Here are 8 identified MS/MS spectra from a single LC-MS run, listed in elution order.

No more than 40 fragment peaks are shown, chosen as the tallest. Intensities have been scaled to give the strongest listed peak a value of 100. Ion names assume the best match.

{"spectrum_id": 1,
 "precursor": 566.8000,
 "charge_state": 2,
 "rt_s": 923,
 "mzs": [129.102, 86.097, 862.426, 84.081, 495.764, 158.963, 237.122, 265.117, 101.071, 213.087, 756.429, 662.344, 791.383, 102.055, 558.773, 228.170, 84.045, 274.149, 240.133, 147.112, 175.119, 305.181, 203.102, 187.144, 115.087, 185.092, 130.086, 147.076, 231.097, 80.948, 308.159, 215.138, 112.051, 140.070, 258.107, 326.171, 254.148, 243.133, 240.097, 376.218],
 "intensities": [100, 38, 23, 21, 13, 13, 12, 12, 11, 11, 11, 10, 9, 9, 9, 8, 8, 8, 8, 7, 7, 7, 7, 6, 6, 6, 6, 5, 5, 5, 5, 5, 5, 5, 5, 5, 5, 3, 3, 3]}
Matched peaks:
y1 +K 147.112
y3 +SA 305.181
y4 +A 376.218
y7 +SAQ 662.344
y8 +E 791.383
y9 +A 862.426
y10^2 +K 495.764
y1-H2O 129.102
y1-NH3 130.086
b2-NH3 254.148
a1 115.087
E-H2O immonium 84.045
K-NH3 immonium 84.081
Q immonium 101.071
E immonium 102.055
Sequence: (carb)-VKAESAQASAK (99%)

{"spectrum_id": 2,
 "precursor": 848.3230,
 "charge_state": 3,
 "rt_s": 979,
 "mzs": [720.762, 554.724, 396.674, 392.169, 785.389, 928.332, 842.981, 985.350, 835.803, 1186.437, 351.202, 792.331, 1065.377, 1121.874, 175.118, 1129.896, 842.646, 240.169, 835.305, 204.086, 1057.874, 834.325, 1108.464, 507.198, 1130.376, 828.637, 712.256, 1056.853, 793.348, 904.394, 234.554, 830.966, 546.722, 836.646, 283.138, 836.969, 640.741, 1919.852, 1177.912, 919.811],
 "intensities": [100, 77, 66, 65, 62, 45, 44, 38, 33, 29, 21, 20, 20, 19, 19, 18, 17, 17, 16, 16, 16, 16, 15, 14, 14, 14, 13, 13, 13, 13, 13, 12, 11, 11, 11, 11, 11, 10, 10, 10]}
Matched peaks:
y1 +R 175.118
y3 +C(cam)G 392.169
y4 +D 507.198
y6 +ER 792.331
y6^2 396.674
y9 +NSD 1108.464
y9^2 554.724
y11^2 +GD 640.741
y12^2 +C(cam) 720.762
y14^2 +ND 835.305
y16^2 +GE 928.332
y17^2 +N 985.350
y18^2 +C(cam) 1065.377
y19^2 +E 1129.896
y20^2 +L 1186.437
y12-NH3^2 712.256
y16-NH3^2 919.811
y18-NH3^2 1056.853
y20-NH3^2 1177.912
precursor-NH3^3 842.646
precursor-NH3^3 isotope 842.981
Sequence: (carb)-KLEC(cam)NGENDC(cam)GDNSDERDC(cam)GR (99%)

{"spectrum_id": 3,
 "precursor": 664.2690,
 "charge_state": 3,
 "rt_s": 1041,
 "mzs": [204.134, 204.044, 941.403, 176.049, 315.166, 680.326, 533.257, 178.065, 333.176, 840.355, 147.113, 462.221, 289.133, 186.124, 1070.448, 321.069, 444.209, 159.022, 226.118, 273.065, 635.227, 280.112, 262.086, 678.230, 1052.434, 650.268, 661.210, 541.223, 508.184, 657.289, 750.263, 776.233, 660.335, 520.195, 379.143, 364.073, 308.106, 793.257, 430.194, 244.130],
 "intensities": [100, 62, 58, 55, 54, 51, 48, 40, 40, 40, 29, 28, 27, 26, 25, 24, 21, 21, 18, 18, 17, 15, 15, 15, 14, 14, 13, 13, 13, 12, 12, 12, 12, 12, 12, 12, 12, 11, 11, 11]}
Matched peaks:
y1 +K 147.113
y2 +G 204.134
y3 +E 333.176
y4 +E 462.221
y5 +A 533.257
y6 +F 680.326
y7 +C(cam) 840.355
y8 +T 941.403
y9 +E 1070.448
y11^2 +DK 657.289
b1 +(carb)-C(cam) 204.044
b2 +C(cam) 364.073
b5 +KAD 678.230
b6 +D 793.257
y2-H2O 186.124
y3-H2O 315.166
y4-H2O 444.209
y9-H2O 1052.434
b5-NH3 661.210
b6-NH3 776.233
a1 176.049
int DK 244.130
int TC(cam) 262.086
int C(cam)F-CO 280.112
int C(cam)K 289.133
int C(cam)F 308.106
int C(cam)FA 379.143
int KADD 430.194
int C(cam)FAE 508.184
Sequence: (carb)-C(cam)C(cam)KADDKETC(cam)FAEEGK (99%)

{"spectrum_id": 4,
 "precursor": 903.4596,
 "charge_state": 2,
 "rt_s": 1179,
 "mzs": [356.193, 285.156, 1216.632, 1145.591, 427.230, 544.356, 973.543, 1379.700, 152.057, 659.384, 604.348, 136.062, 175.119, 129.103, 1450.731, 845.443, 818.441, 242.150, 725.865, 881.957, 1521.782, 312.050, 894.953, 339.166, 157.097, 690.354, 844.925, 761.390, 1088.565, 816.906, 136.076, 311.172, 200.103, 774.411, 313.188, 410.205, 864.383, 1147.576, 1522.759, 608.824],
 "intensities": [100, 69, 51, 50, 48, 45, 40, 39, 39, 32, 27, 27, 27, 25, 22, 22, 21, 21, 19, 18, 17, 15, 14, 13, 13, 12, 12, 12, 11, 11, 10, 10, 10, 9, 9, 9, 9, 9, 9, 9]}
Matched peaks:
y1 +R 175.119
y4 +IQK 544.356
y5 +D 659.384
y6 +D 774.411
y7 +A 845.443
y8 +K 973.543
y9 +D 1088.565
y10 +G 1145.591
y11 +A 1216.632
y11^2 608.824
y12 +Y 1379.700
y12^2 690.354
y13 +A 1450.731
y13^2 725.865
y14 +A 1521.782
y14^2 761.390
b1 +(carb)-L 157.097
b2 +Q 285.156
b3 +A 356.193
b4 +A 427.230
y15-NH3^2 816.906
b3-NH3 339.166
b4-NH3 410.205
a1 129.103
precursor-NH3^2 894.953
int QA 200.103
int IQ 242.150
Y immonium 136.076
Sequence: (carb)-LQAAYAGDKADDIQKR (99%)

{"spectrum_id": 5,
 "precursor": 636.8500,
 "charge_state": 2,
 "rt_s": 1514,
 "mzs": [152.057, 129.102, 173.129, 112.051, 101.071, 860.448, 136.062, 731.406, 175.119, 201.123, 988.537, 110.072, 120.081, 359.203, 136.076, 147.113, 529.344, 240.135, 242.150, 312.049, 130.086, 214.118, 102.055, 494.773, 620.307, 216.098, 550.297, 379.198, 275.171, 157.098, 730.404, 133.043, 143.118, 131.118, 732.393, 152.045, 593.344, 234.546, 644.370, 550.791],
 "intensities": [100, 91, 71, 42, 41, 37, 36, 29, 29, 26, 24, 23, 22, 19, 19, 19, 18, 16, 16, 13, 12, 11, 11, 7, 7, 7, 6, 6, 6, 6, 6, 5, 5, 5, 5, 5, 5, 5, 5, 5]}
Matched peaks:
y1 +R 175.119
y4 +ILQ 529.344
y5 +D 644.370
y6 +S 731.406
y7 +E 860.448
y8 +K 988.537
y8^2 494.773
b1 +(carb)-L 157.098
y9-NH3^2 550.297
a1 129.102
Q immonium 101.071
E immonium 102.055
Sequence: (carb)-LQKESDILQR (99%)

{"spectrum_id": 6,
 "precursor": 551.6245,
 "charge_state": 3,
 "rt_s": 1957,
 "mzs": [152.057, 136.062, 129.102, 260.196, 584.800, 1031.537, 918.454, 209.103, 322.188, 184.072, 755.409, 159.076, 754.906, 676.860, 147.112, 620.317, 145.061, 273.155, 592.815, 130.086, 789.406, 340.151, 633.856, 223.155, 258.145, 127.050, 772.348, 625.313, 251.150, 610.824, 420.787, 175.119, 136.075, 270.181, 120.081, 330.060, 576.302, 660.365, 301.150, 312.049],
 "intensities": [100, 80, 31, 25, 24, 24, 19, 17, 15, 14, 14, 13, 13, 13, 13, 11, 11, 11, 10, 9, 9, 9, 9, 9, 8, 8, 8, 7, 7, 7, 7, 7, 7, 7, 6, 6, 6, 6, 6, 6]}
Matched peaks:
y1 +K 147.112
y2 +L 260.196
y5 +ERD 660.365
y6 +E 789.406
y7 +E 918.454
y8 +L 1031.537
y9^2 +H 584.800
y10^2 +A 620.317
y11^2 +L 676.860
y13^2 +GV 754.906
b1 +(carb)-T 145.061
b3 +GV 301.150
y1-H2O 129.102
y1-NH3 130.086
b2-H2O 184.072
a3 273.155
int GVL 270.181
int LAH 322.188
y13^2 isotope 755.409
Sequence: (carb)-TGVLAHLEEERDLK (99%)

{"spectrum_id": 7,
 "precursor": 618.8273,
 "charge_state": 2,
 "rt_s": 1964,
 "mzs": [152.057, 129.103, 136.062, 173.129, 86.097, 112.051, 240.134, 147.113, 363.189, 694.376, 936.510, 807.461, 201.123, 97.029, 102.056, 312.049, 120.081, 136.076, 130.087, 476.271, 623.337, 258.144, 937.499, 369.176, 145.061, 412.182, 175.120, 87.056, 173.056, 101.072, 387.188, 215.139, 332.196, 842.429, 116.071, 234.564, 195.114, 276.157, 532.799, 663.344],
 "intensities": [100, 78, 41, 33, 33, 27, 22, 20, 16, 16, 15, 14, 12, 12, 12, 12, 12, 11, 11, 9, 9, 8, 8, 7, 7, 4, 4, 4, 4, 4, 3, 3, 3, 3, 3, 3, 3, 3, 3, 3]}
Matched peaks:
y1 +K 147.113
y2 +E 276.157
y3 +S 363.189
y4 +L 476.271
y5 +F 623.337
y6 +A 694.376
y7 +I 807.461
y8 +E 936.510
y9^2 +K 532.799
b1 +(carb)-E 173.056
y1-H2O 129.103
y1-NH3 130.087
y2-H2O 258.144
b3-H2O 412.182
a1 145.061
int IAF 332.196
L/I immonium 86.097
E immonium 102.056
F immonium 120.081
Sequence: (carb)-EKEIAFLSEK (99%)

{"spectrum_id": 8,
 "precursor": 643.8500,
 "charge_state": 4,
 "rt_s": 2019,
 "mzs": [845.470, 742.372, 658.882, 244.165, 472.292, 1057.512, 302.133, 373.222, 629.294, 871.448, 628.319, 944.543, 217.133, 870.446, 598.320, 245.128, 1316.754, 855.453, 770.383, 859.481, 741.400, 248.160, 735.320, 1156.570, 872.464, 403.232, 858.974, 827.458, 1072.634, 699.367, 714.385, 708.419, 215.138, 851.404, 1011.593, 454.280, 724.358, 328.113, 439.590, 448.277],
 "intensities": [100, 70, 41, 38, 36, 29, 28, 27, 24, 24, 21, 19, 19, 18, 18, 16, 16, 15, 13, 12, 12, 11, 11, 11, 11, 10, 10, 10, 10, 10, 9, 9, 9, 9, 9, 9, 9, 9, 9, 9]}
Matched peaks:
y2 +TK 248.160
y4 +TV 448.277
y8 845.470
y9 +V 944.543
y10 +K 1072.634
y12 +PF 1316.754
y12^2 658.882
y12^3 439.590
y13^2 +V 708.419
y16^2 +SDV 858.974
b6 629.294
b7 +L 742.372
b8 +L 855.453
b10 +SD 1057.512
b11 +V 1156.570
b12^2 +V 628.319
y8-H2O 827.458
b7-H2O 724.358
int PF-CO 217.133
int PF 245.128
int SDV 302.133
int PFK 373.222
int VPFK 472.292
int PGKDTV 598.320
y16^2 isotope 859.481
Sequence: KAQDEGLLSDVVPFKVPGKDTVTK via the M+1 peak (90%)

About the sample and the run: The sample under study is from Homo sapiens. Sample conditions: material: lung tissue; clinical group: lung squamous cell carcinoma tumor; method: label-free LC-MS/MS, Q Exactive, basic reversed-phase fractionation; fraction: bRPLC fraction 05. Digestion enzyme: trypsin. Method used for fragmentation: HCD.